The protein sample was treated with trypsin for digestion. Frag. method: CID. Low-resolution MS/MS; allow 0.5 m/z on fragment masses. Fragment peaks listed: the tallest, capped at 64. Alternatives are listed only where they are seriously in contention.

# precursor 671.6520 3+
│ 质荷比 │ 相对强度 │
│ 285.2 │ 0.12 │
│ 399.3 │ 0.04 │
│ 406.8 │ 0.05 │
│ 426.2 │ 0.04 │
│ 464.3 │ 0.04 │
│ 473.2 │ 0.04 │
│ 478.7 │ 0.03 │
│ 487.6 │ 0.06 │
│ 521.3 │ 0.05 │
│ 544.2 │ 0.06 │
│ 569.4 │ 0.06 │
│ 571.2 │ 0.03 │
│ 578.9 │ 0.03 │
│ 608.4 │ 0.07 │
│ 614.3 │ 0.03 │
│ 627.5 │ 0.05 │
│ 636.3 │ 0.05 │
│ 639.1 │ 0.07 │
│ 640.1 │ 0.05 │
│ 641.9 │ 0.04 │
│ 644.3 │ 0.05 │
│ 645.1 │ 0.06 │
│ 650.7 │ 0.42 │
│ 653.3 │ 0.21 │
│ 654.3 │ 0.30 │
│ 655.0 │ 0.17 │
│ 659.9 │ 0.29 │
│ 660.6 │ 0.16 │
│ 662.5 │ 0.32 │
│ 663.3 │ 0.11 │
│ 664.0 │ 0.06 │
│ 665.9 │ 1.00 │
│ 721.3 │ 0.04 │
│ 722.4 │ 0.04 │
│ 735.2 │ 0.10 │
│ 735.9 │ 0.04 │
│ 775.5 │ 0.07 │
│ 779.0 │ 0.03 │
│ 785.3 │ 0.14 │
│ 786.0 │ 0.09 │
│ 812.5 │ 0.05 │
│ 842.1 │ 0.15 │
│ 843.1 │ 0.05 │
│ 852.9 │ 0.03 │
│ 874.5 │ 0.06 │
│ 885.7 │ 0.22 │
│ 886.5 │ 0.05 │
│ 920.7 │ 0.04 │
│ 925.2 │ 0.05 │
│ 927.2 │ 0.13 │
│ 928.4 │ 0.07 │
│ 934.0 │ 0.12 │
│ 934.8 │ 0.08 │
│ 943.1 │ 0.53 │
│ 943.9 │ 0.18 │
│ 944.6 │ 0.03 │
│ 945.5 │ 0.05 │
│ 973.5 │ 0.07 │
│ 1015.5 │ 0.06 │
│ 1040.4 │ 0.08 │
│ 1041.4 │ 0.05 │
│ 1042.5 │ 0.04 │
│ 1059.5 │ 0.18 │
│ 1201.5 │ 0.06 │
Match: KDGGTLTSNVIDMHSM(+15.99)YK [almost certain, 98%]
PTMs: oxidation on M16
Calculated monoisotopic mass: 2011.9343 Da
Source protein: Putative endopeptidase (SAMN02745229_03745, A0A1M6EM26)
Residues: 449-466
Organism: Butyrivibrio fibrisolvens
Annotation: 627.5 y10^2, 665.9 parent-H2O^3, 721.3 y12^2, 735.2 b14^2, 779.0 b15^2, 812.5 y6, 874.5 b9, 885.7 y16^2, 927.2 y7, 934.0 b17^2 or y17-H2O^2, 943.1 y17^2, 973.5 b10, 1040.4 y8, 1041.4 y8 13C, 1201.5 b12